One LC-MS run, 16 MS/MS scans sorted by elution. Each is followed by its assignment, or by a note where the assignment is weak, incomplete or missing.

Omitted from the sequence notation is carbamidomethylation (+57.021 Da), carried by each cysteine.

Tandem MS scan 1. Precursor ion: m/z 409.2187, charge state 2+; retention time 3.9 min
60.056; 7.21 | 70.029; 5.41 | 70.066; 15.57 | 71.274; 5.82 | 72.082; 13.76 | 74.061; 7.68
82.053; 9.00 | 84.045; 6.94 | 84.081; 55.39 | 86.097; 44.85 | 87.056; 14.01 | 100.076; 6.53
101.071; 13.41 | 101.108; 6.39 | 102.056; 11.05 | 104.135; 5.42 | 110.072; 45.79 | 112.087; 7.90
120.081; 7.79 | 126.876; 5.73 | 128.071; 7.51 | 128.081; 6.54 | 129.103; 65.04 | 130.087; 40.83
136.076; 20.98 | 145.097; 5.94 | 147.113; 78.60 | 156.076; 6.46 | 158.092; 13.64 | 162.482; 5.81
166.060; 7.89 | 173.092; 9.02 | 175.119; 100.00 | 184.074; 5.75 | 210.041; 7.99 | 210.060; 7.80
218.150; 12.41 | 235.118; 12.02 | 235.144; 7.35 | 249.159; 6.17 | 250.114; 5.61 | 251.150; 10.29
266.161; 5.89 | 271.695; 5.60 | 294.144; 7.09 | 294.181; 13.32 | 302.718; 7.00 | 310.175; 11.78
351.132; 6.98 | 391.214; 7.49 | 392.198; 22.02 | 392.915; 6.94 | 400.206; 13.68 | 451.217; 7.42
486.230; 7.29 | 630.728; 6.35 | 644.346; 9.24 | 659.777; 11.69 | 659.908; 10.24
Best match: no peptide assigned

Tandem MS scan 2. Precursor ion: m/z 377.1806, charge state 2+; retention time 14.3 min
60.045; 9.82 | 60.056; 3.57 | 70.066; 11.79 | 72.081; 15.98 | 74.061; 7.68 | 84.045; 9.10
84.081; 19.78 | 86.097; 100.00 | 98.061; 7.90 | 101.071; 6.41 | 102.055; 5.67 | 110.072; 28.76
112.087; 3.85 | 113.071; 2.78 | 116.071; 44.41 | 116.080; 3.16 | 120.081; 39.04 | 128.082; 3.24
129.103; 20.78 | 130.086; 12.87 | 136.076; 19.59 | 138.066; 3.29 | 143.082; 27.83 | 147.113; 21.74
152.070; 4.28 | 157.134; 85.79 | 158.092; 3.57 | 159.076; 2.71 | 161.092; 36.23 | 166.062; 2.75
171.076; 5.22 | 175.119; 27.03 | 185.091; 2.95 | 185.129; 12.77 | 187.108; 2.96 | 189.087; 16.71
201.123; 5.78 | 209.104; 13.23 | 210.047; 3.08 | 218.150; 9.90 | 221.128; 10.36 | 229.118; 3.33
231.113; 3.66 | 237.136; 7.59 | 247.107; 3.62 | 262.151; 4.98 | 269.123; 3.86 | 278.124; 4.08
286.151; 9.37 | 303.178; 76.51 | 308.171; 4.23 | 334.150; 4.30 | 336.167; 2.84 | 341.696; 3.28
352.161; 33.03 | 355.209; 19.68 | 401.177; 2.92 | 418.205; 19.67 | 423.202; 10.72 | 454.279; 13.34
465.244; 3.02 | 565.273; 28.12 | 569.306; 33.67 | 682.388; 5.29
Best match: no reliable match

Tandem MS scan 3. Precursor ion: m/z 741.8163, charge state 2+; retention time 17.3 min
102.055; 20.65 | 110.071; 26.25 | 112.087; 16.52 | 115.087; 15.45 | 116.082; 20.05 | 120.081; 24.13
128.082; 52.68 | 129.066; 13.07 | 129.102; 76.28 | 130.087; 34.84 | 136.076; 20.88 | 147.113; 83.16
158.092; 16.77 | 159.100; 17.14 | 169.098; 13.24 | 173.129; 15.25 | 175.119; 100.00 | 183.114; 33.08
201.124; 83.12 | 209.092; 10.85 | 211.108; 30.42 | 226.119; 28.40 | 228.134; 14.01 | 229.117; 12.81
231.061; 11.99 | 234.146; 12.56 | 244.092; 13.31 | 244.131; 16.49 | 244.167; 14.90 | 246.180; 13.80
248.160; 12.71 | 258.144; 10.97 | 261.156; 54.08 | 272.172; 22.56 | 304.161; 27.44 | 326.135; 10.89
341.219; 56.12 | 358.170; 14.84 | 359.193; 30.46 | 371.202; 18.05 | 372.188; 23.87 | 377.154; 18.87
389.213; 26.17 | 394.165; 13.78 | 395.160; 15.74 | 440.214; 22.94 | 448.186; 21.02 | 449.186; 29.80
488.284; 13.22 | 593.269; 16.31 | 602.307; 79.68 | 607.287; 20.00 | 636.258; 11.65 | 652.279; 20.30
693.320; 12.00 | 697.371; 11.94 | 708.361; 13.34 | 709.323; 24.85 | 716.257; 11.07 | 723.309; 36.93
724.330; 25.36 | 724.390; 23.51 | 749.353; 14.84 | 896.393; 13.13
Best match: EVDDQM(ox)M(ox)NVQNK
Estimated confidence: firm, 99%
Calculated monoisotopic mass: 1481.6126 Da
Error: +3.6 ppm
Peak labels:
147.11 → y1
261.16 → y2
389.21 → y3
488.28 → y4
749.35 → y6
896.39 → y7
229.12 → b2
129.10 → y1-H2O
130.09 → y1-NH3
244.13 → y2-NH3
371.20 → y3-H2O
372.19 → y3-NH3
211.11 → b2-H2O
326.14 → b3-H2O
716.26 → b6-H2O
102.06 → a1
201.12 → a2

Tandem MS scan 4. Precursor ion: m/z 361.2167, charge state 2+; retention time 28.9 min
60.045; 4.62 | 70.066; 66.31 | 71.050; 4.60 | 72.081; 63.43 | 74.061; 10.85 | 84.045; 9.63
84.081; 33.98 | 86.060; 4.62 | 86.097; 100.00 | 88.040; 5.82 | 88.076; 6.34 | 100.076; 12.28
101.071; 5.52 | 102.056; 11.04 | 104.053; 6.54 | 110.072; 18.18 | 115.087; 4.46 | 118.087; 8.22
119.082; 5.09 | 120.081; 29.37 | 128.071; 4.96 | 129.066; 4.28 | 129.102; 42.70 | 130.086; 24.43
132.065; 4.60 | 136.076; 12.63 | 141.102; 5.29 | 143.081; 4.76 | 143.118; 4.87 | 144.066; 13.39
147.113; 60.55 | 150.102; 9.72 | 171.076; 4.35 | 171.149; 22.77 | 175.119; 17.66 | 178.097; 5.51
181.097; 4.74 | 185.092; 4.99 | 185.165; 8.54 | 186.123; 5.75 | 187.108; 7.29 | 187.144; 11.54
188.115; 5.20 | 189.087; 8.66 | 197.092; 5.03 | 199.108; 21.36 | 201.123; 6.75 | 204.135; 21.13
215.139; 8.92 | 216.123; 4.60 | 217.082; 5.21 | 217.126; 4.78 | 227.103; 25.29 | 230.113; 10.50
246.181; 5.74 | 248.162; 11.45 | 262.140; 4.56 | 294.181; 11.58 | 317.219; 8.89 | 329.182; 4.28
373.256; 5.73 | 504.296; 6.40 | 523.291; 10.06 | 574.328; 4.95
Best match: unidentified

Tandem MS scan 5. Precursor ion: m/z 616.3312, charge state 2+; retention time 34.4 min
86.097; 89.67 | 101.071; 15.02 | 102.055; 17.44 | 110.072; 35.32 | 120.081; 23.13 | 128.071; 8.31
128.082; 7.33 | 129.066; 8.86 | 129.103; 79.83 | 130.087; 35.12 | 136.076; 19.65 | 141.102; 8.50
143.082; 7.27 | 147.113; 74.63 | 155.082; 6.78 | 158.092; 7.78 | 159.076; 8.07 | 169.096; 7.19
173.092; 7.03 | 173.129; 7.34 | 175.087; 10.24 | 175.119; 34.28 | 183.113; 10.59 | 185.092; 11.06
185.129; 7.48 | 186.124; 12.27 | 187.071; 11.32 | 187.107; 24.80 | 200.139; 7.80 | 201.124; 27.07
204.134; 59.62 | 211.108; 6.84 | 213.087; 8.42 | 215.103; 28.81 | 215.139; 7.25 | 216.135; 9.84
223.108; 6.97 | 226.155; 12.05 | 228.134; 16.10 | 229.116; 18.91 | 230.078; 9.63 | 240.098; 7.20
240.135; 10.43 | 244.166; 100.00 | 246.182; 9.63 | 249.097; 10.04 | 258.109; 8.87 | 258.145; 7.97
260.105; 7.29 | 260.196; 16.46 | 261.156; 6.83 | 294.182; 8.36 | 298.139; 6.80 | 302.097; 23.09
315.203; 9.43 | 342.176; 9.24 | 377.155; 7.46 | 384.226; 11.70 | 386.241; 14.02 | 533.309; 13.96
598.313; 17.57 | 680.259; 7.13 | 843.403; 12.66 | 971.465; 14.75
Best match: unknown

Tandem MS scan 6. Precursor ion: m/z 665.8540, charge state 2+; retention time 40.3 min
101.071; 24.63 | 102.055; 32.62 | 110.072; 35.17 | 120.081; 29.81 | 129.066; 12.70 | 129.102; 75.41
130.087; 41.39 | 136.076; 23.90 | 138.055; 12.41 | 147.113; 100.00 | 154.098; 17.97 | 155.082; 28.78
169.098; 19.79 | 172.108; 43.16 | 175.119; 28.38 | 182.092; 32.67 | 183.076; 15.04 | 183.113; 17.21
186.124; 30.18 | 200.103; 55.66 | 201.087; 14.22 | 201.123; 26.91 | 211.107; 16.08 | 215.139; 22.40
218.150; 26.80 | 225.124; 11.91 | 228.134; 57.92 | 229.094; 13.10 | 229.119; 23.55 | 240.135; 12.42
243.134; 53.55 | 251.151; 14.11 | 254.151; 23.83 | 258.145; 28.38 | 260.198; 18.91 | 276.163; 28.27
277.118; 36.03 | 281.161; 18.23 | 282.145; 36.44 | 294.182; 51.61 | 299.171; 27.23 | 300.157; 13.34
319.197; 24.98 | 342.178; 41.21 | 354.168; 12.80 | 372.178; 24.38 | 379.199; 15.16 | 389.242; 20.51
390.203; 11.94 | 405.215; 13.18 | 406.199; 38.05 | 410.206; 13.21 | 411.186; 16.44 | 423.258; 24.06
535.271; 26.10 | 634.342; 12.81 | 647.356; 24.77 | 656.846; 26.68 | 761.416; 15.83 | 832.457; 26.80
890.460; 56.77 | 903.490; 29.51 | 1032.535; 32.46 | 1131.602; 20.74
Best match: LNNVGAQVGTTEK
Estimated confidence: good, 95%
Calculated monoisotopic mass: 1329.6888 Da
Error: +3.5 ppm
Peak labels:
147.11 → y1
535.27 → y5
634.34 → y6
890.46 → y9
228.13 → b2
342.18 → b3
129.10 → y1-H2O
130.09 → y1-NH3
258.15 → y2-H2O
211.11 → b2-NH3
656.85 → precursor-H2O++
101.07 → Imm-Q
102.06 → Imm-E
Probably co-isolated: QAVEAANQSLTAK [z=2] - b2 200.10, y2 218.15, b3 299.17, y3 319.20, y7 761.42, y8 832.46, y9 903.49, y10 1032.54, y11 1131.60

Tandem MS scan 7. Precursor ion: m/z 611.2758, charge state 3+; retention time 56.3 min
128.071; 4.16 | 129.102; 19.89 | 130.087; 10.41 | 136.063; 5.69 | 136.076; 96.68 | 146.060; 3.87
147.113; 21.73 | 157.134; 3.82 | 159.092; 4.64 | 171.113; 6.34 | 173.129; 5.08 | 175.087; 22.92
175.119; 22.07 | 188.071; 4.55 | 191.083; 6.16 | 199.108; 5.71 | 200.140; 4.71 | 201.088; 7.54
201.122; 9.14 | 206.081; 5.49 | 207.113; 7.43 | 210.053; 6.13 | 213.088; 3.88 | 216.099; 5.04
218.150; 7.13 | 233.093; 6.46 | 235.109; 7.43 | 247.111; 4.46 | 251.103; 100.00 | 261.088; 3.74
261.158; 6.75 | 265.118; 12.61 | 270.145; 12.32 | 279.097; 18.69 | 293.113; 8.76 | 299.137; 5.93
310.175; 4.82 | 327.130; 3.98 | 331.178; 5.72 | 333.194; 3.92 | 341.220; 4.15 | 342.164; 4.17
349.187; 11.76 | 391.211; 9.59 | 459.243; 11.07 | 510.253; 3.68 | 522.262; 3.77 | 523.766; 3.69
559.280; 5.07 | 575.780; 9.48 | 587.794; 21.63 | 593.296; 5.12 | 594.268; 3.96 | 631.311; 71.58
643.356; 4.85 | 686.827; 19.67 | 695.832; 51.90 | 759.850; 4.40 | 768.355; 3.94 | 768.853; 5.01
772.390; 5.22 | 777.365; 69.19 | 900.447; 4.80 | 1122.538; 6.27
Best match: DYYESGAEQEESLRR
Estimated confidence: firm, 99%
Calculated monoisotopic mass: 1830.8020 Da
Error: +1.9 ppm
Peak labels:
175.12 → y1
459.24 → y7++
523.77 → y8++
559.28 → y9++
587.79 → y10++
631.31 → y11++
695.83 → y12++
777.37 → y13++
279.10 → b2
643.36 → y5-NH3
772.39 → y6-NH3
900.45 → y7-NH3
686.83 → y12-H2O++
768.36 → y13-H2O++
768.85 → y13-NH3++
261.09 → b2-H2O
251.10 → a2
173.13 → internal-SL-CO
201.09 → internal-AE
201.12 → internal-SL
216.10 → internal-SGA
265.12 → internal-YE-CO
293.11 → internal-YE
136.08 → Imm-Y

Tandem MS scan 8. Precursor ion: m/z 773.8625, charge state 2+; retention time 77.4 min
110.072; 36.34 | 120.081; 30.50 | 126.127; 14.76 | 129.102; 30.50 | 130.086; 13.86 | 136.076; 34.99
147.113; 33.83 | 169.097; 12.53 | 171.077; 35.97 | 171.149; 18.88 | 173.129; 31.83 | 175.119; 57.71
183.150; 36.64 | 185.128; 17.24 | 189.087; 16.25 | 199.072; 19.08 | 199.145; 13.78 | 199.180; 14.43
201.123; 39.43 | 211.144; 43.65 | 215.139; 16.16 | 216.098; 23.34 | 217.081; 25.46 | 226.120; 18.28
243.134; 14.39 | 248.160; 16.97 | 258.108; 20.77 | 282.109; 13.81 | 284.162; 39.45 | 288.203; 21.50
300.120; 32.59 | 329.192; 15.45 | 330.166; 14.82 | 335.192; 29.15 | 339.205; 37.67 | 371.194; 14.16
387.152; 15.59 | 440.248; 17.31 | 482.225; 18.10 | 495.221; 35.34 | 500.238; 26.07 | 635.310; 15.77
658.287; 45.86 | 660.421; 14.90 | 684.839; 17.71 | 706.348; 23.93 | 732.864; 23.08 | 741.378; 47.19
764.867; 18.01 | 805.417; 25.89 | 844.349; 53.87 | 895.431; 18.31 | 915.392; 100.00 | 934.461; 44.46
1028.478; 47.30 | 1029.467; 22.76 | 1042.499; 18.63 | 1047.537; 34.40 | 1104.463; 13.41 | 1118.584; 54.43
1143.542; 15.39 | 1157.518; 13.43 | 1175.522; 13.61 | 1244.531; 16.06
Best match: not identified

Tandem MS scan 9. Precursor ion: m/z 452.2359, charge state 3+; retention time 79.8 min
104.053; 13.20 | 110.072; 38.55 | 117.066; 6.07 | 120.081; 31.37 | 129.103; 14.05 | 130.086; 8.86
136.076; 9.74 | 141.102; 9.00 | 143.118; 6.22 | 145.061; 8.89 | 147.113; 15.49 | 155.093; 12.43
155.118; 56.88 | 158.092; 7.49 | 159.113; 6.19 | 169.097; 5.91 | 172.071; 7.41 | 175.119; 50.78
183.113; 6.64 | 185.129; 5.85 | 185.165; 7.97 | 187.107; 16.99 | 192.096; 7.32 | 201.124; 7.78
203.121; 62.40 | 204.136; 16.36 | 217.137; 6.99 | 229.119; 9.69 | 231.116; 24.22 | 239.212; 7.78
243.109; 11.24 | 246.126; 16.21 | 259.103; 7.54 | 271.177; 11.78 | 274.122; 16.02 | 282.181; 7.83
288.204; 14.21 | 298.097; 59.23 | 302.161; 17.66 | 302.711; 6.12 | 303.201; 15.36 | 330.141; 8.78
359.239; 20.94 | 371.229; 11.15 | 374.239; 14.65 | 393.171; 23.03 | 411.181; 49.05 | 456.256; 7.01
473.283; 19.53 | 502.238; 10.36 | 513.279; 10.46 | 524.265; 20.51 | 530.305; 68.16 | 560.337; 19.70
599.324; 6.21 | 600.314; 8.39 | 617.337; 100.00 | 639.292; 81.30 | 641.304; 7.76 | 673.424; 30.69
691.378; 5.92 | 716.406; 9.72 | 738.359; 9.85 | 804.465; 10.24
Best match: HCILDVSGNAIR
Estimated confidence: firm, 99%
Calculated monoisotopic mass: 1353.6823 Da
Error: +2.6 ppm
Peak labels:
175.12 → y1
288.20 → y2
359.24 → y3
473.28 → y4
530.31 → y5
617.34 → y6
716.41 → y7
298.10 → b2
411.18 → b3
524.27 → b4
639.29 → b5
738.36 → b6
158.09 → y1-NH3
271.18 → y2-NH3
456.26 → y4-NH3
513.28 → y5-NH3
599.32 → y6-H2O
600.31 → y6-NH3
393.17 → b3-H2O
117.07 → internal-SG-CO
145.06 → internal-SG
159.11 → internal-VS-CO
169.10 → internal-VS-H2O
172.07 → internal-GN
185.13 → internal-AI
187.11 → internal-VS
201.12 → internal-LD-CO
229.12 → internal-LD
243.11 → internal-GNA
246.13 → internal-CI-CO
259.10 → internal-SGN
274.12 → internal-CI
330.14 → internal-SGNA
110.07 → Imm-H

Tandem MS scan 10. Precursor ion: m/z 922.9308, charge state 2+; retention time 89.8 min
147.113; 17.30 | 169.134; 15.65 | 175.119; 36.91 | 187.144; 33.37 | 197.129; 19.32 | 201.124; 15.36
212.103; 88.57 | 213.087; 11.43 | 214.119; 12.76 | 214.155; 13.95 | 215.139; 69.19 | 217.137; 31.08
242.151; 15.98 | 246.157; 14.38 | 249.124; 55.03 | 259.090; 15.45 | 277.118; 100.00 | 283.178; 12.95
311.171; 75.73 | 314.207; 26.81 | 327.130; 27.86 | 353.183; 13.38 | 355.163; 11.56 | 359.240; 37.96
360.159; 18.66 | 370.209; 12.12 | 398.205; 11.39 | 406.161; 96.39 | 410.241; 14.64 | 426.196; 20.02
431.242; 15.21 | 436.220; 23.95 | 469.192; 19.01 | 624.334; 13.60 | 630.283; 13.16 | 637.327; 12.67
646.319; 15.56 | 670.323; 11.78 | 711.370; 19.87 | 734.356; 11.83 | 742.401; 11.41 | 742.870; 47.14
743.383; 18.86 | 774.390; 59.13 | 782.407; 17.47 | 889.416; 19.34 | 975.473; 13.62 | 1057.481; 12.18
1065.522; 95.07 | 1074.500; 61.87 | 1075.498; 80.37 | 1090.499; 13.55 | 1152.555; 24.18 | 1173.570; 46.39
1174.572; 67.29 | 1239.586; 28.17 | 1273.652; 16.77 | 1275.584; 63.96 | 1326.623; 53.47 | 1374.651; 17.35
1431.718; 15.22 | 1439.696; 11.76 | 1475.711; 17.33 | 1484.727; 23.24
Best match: FEEISSSPGEASSNYLK
Estimated confidence: firm, 99%
Calculated monoisotopic mass: 1843.8476 Da
Error: -0.3 ppm
Peak labels:
147.11 → y1
624.33 → y5
711.37 → y6
782.41 → y7
1065.52 → y10
1152.56 → y11
1239.59 → y12
1326.62 → y13
1439.70 → y14
277.12 → b2
406.16 → b3
249.12 → a2
355.16 → internal-PGEA

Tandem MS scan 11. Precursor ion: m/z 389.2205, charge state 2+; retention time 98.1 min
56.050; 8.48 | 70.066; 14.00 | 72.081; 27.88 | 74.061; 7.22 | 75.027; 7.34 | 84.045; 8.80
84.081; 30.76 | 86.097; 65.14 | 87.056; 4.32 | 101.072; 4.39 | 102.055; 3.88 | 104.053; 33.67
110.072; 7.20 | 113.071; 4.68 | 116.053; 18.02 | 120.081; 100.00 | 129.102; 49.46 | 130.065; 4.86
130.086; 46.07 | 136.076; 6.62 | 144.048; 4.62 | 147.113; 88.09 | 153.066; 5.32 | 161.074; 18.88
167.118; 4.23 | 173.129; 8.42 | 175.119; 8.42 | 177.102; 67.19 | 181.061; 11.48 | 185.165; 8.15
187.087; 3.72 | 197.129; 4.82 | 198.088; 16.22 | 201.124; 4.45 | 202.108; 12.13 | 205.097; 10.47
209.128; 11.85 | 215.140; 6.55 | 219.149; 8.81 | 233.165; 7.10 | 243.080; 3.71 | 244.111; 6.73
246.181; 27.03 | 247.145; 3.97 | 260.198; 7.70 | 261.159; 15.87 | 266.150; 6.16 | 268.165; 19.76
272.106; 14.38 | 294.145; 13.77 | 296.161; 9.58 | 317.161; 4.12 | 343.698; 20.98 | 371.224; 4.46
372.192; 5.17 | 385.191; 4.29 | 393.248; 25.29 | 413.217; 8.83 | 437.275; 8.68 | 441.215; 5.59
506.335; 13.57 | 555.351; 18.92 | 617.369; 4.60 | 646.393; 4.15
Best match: no reliable match

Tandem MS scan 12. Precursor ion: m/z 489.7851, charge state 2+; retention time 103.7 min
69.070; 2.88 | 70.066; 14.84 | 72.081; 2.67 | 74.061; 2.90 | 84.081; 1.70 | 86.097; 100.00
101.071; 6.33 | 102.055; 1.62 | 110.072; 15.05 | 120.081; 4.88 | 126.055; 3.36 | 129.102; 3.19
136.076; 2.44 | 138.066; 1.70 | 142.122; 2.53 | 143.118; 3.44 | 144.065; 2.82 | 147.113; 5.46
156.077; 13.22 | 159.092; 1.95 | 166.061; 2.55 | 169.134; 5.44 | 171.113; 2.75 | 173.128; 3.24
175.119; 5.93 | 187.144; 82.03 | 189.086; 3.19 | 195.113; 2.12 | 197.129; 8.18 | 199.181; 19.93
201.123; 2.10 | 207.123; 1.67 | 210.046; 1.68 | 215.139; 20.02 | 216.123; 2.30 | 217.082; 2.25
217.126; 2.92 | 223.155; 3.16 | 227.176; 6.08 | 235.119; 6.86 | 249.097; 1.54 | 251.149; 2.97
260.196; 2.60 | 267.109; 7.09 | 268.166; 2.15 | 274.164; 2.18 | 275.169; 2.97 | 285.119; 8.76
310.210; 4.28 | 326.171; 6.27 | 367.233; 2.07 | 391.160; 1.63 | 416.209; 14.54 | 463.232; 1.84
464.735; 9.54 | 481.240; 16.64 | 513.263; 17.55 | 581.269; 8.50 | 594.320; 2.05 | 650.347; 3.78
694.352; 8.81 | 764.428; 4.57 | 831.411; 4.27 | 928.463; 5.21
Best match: no reliable match

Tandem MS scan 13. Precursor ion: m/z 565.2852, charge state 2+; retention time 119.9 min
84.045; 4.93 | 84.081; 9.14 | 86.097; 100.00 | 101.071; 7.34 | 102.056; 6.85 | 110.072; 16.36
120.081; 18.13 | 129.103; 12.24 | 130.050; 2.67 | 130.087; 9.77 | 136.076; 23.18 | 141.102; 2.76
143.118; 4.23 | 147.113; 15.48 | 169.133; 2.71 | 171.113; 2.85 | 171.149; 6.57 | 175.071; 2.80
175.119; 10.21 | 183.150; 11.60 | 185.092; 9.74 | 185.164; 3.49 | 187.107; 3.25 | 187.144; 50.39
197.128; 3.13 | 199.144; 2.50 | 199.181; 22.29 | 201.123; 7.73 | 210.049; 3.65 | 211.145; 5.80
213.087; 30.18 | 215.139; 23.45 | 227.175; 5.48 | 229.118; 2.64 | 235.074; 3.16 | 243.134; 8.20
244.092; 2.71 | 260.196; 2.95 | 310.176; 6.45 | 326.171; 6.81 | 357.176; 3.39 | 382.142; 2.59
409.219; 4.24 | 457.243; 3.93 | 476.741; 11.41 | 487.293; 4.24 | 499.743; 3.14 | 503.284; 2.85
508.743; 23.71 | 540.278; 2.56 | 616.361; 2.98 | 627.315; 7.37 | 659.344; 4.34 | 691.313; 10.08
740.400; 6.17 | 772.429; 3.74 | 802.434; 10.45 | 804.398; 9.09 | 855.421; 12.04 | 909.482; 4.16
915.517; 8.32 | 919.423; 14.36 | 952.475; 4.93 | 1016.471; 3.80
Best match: LPDISM(ox)FYK
Estimated confidence: firm, 99%
Calculated monoisotopic mass: 1128.5525 Da
Error: +2.9 ppm
Peak labels:
147.11 → y1
310.18 → y2
457.24 → y3
691.31 → y5
804.40 → y6
919.42 → y7
1016.47 → y8
508.74 → y8++
211.15 → b2
326.17 → b3
129.10 → y1-H2O
130.09 → y1-NH3
540.28 → y4-CH4SO
627.32 → y5-CH4SO
740.40 → y6-CH4SO
855.42 → y7-CH4SO
952.48 → y8-CH4SO
476.74 → y8-CH4SO++
183.15 → a2
185.09 → internal-PD-CO
201.12 → internal-IS
213.09 → internal-PD
229.12 → internal-DI
235.07 → internal-SM(ox)
382.14 → internal-SM(ox)F
84.08 → Imm-K-NH3
86.10 → Imm-L/I
120.08 → Imm-F
136.08 → Imm-Y

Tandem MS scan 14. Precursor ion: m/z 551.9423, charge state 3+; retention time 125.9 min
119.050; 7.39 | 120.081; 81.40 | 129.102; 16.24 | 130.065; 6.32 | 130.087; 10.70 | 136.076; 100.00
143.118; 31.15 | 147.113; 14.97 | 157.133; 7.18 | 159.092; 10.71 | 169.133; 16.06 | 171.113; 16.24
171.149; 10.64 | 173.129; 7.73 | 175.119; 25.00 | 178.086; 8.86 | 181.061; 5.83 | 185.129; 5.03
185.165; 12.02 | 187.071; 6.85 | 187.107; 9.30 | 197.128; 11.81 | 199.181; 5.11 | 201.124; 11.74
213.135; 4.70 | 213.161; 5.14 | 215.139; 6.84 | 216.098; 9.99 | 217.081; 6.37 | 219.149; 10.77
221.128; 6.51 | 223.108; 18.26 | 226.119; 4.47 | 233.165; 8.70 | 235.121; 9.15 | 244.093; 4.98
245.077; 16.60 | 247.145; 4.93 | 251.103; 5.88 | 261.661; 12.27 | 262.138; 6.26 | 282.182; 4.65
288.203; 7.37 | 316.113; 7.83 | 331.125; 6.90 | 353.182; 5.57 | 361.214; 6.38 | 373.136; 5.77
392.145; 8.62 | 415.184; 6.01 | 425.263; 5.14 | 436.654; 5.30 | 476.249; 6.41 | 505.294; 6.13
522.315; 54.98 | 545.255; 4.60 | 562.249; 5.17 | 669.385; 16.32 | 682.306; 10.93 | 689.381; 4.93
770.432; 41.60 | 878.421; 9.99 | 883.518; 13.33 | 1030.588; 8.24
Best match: unidentified

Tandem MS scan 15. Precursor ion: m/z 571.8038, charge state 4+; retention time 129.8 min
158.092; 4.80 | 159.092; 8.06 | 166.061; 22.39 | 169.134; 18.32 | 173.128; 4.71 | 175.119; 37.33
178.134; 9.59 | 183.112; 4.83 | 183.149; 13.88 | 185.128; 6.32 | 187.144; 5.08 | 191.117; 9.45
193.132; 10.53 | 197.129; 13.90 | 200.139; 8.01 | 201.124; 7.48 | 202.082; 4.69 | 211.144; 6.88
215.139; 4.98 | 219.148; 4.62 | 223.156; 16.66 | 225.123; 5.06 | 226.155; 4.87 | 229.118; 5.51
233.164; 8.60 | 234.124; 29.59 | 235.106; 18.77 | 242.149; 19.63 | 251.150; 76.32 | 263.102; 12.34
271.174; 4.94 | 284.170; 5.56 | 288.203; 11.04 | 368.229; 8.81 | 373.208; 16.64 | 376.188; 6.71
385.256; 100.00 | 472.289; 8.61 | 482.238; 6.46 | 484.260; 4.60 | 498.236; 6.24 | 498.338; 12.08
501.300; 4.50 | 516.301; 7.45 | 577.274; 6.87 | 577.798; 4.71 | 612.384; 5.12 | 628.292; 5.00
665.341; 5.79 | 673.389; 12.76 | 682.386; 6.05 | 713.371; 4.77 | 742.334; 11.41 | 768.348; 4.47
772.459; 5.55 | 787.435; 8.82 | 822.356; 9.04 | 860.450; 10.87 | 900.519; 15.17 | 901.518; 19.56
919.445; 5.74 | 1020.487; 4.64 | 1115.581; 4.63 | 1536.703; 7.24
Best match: LHPVWDQVGHTLSDSNLPIR
Estimated confidence: good, 90%
Calculated monoisotopic mass: 2283.1760 Da
Error: +4.4 ppm
Peak labels:
175.12 → y1
288.20 → y2
385.26 → y3
193.13 → y3++
498.34 → y4
612.38 → y5
251.15 → b2
158.09 → y1-NH3
271.17 → y2-NH3
368.23 → y3-NH3
682.39 → y6-NH3
223.16 → a2
169.13 → internal-PV-CO
173.13 → internal-LS-CO
183.11 → internal-LS-H2O
183.15 → internal-LP-CO
187.14 → internal-TL-CO
197.13 → internal-PV
201.12 → internal-LS
202.08 → internal-SN
211.14 → internal-LP
215.14 → internal-TL
498.24 → internal-PVWD
159.09 → Imm-W

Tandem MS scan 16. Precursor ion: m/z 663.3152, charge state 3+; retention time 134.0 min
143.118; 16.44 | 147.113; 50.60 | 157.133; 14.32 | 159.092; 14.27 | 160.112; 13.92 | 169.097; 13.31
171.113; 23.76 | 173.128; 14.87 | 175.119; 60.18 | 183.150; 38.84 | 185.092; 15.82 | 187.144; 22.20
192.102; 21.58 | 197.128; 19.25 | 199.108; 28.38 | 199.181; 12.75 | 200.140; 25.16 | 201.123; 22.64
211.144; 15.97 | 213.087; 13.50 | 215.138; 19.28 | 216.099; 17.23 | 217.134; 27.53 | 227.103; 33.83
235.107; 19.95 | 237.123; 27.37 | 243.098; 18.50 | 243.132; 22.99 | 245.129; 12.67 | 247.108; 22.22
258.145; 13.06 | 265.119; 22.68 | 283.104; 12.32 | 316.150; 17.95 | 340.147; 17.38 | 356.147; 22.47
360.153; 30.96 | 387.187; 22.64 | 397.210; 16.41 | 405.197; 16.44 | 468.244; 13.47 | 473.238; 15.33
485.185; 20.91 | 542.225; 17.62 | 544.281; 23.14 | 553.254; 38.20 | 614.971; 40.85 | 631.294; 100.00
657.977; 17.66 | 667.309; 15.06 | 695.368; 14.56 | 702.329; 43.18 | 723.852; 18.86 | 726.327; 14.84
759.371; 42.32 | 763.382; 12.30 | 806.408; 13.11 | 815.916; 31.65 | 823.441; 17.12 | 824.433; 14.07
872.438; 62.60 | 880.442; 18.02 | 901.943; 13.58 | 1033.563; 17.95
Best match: (ac)-AEGNQQDAFLGLAPEEEK
Estimated confidence: good, 90%
Calculated monoisotopic mass: 1986.9171 Da
Error: +3.4 ppm
Peak labels:
147.11 → y1
405.20 → y3
631.29 → y5
316.15 → y5++
702.33 → y6
872.44 → y8
723.85 → y13++
243.10 → b2
542.23 → b5
258.15 → y2-H2O
387.19 → y3-H2O
356.15 → internal-PEE
485.19 → internal-PEEE

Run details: Species in the dataset: Caenorhabditis elegans and Homo sapiens. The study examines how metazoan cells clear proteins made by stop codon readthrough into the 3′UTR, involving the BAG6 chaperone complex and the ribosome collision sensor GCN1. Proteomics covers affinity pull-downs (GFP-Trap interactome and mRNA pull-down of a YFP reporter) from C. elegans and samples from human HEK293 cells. Proteolytic enzyme: trypsin. Acquisition details: instrument Q Exactive HF, fragmentation HCD.